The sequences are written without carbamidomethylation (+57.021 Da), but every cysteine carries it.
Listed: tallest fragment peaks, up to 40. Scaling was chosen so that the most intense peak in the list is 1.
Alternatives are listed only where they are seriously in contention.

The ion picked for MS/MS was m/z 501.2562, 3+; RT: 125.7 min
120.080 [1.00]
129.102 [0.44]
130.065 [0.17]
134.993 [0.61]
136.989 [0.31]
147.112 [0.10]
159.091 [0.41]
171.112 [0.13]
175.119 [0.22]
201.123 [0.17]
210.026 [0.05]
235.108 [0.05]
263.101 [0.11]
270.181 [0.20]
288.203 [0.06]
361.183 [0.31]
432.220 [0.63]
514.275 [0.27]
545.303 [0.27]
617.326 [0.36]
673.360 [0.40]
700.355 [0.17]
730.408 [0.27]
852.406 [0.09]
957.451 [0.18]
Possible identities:
1) RPPYWEGALAGER (secure)
Chemical formula: C68H100N20O19
Calculated monoisotopic mass: 1500.7474 Da
Intensity explained: 41%
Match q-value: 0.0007
Protein: aconitate hydratase (acnA-II, Q88KF4)
Species: Pseudomonas putida
Peak identities:
159.091,imm. W
175.119,y1
361.183,y3
432.220,y4
514.275,b4
545.303,y5
673.360,y7
700.355,b5
957.451,b8

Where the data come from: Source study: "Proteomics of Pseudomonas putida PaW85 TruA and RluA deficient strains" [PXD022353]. The sample under study is from Pseudomonas putida KT2440. Recorded for this sample: strain: PaW85 (KT2440 isogenic); material: whole cells; genotype: rluA deletion; medium: M9 glucose + casamino acids; time: mid-log phase. Protein cleavage by trypsin. The instrument in this experiment was LTQ Orbitrap XL.